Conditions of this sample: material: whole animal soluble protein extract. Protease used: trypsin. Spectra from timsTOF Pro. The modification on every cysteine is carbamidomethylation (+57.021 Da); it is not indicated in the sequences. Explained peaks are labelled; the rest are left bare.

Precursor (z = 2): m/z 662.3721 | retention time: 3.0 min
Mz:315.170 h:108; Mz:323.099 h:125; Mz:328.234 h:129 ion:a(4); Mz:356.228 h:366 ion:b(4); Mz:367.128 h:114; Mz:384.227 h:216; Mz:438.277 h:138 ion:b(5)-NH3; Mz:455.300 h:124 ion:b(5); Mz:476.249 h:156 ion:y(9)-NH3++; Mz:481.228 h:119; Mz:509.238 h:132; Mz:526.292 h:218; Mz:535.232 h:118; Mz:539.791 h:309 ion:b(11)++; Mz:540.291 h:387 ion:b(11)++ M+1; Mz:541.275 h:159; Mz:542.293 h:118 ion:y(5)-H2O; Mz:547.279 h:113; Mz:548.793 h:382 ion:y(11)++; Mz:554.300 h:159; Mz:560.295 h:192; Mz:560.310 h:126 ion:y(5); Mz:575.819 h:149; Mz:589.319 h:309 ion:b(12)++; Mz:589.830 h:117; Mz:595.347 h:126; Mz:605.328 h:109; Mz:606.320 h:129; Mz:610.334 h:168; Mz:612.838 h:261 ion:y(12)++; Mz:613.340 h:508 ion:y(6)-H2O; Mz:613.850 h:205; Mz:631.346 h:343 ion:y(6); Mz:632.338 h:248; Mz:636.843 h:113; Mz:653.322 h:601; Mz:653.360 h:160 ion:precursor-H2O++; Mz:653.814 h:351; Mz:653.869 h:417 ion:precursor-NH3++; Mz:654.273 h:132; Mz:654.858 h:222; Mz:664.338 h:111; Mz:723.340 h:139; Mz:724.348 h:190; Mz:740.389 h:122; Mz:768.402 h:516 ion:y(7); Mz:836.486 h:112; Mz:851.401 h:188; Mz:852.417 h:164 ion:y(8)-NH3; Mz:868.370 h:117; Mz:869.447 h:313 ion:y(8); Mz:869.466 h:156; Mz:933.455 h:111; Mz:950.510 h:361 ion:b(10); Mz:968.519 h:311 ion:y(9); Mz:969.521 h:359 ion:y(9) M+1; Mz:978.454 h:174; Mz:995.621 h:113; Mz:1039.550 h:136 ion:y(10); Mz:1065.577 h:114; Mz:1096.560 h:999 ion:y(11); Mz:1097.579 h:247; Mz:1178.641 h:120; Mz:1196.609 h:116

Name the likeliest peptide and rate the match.
VKGAVTHAADQVK (near certain, 99%)

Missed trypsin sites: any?
Yes; the enzyme missed 1, after K2.

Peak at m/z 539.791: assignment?
The signal at m/z 539.791 corresponds to b(11)++, namely the first 11 residues (VKGAVTHAADQ), charge 2+.

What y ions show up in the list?
y5, y6, y7, y8, y9, y10, y11 and y12.